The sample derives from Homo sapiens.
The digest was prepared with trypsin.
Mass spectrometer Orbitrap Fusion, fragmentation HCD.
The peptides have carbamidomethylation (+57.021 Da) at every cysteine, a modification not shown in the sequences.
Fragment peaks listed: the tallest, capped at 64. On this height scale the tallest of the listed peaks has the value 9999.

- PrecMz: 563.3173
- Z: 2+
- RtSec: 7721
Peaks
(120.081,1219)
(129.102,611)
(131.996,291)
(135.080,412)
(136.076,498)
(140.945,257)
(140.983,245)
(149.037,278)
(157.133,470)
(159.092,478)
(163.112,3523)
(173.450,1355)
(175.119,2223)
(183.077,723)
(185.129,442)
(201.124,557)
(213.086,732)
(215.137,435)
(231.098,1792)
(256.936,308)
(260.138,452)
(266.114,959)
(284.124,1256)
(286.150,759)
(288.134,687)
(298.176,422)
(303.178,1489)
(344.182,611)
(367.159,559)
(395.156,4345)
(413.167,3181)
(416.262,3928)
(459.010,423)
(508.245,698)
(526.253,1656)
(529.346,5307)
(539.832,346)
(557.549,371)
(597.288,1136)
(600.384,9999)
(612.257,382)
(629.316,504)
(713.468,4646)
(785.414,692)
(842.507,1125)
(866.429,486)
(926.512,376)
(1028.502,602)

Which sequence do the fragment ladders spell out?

From precursor m/z 563.3173 and charge 2+, the neutral mass comes to 1124.620 Da.

y ladder (C-terminus first), start = water + proton (19.018):
y1 175.119: +156.101 = R
y2 303.178: +128.059 = Q
y3 416.262: +113.084 = L/I
y4 529.346: +113.084 = L/I
y5 600.384: +71.038 = A
y6 713.468: +113.084 = L/I
y7 842.507: +129.039 = E
From the last y ion to the intact peptide (MH+): 283.12 = possibly P + W (order not shown)

Start at 1.007 (a proton) and follow the b series from the N-terminus:
b? 183.077: +182.070 = an unassigned stretch
b? 284.124: +101.047 = T
b? 413.167: +129.043 = E
b? 526.253: +113.086 = L/I
b? 597.288: +71.035 = A

Reading, N- to C-terminus: (182.070 Da)TELALLQR (unresolved stretches are given as masses). Mass does not tell L from I, so L stands for either.

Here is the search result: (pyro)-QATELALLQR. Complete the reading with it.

182.070 Da is (pyro)-QA, whose residues add up to 182.069.
The peptide's calculated mass is 1124.619 Da.

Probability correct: 99%
Peak labels: 157.133 = int. LA-CO; 175.119 = y1; 183.077 = b2; 185.129 = int. LA; 213.086 = int. TE-H2O; 231.098 = int. TE; 266.114 = b3-H2O; 284.124 = b3; 286.150 = y2-NH3; 303.178 = y2; 344.182 = int. TEL; 395.156 = b4-H2O; 413.167 = b4; 416.262 = y3; 508.245 = b5-H2O; 526.253 = b5; 529.346 = y4; 597.288 = b6; 600.384 = y5; 713.468 = y6; 842.507 = y7